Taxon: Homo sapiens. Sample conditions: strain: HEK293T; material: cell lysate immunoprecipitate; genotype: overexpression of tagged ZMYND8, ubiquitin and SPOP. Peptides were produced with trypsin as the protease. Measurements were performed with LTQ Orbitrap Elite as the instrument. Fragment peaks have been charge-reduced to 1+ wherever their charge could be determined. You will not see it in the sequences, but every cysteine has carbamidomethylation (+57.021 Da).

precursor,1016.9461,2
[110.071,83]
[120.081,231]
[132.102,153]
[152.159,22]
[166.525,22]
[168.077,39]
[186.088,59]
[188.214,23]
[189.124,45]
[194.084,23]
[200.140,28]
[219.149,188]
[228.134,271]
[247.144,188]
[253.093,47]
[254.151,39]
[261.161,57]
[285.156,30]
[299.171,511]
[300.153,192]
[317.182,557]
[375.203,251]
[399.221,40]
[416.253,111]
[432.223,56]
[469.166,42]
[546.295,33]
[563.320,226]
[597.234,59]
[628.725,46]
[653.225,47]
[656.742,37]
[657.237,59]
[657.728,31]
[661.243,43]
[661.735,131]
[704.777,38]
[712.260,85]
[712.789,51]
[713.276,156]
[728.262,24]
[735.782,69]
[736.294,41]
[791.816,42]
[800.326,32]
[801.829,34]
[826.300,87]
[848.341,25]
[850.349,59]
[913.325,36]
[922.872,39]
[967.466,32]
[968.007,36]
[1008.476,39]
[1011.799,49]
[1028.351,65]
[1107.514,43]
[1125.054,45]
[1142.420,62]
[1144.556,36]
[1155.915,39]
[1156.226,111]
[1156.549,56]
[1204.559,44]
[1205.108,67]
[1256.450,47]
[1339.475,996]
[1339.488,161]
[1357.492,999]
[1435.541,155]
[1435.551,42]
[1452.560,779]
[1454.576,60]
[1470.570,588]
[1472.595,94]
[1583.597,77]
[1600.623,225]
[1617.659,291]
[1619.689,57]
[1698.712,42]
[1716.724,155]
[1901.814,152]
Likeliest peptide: HDSEQDNSDNNTIFVQGL (99%)
Mods: none; Elemental formula: C83H125N25O35; Mass error: +0.3 ppm; Bond coverage: 15 of 17; Protein match: RNA-binding protein FUS (FUS, P35637); Precursor neutral mass: 2031.878 Da; Termini: one end was not made by the enzyme; Residues the ladder does not order: H1-D2, S3-E4
Identified fragments: y1 at 132.102; y2 at 189.124; y3 at 317.182; y4 at 416.253; y5 at 563.320; b2 at 253.093; b4 at 469.166; b5 at 597.234; b6 at 712.260; b7 at 826.300; b8 at 913.325; b9 at 1028.351; b10 at 1142.420; b11 at 1256.450; b11^2 at 628.725; b12 at 1357.492; b13 at 1470.570; b13^2 at 735.782; b14 at 1617.659; b15 at 1716.724; b16^2 at 922.872; b17 at 1901.814; y3-H2O at 299.171; y3-NH3 at 300.153; y4-NH3 at 399.221; y5-NH3 at 546.295; b12-H2O at 1339.475; b13-H2O at 1452.560; b14-NH3 at 1600.623; b14-H2O^2 at 800.326; b15-H2O at 1698.712; b15-NH3^2 at 850.349; internal-QG at 186.088; internal-VQ-CO at 200.140; internal-FV-CO at 219.149; internal-VQ at 228.134; internal-FV at 247.144; internal-IF at 261.161; internal-VQG at 285.156; internal-FVQ at 375.203; internal-FVQG at 432.223; immonium H at 110.071; immonium F at 120.081